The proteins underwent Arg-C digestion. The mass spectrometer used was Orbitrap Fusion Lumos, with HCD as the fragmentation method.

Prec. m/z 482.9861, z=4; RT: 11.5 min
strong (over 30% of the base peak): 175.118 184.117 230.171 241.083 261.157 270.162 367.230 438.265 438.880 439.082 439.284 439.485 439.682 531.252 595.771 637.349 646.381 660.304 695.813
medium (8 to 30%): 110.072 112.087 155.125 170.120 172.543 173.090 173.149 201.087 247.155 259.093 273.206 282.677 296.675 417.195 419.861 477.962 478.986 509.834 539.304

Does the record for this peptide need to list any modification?
Yes, the peptide bears a TMT 6/10/11-plex tag on the N-terminus.

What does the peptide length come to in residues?
It has 14 residues.

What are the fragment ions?
110.072 = immonium H; 112.087 = immonium R-NH3; 175.118 = y1; 184.117 = b1^2+; 230.171 = tag ion; 261.157 = b3-H2O^2+; 270.162 = b3^2+; 296.675 = b4-H2O^2+; 367.230 = b1; 417.195 = y6^2+; 438.265 = b2; 531.252 = y8^2+; 539.304 = b3; 595.771 = y9^2+; 695.813 = y11^2+

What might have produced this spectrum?
[TMT6plex]-HATAEEVEEEERDR
Estimated probability: 99%
Lower-ranked matches: none in contention

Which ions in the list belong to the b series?
b1, b2 and b3.

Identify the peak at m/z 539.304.
Ion: b3. m/z: 539.304. Corresponds to the first 3 residues (HAT), charge 1+.

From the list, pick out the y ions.
y1, y6, y8, y9 and y11.

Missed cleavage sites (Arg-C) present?
Count: 1. Location: after R12.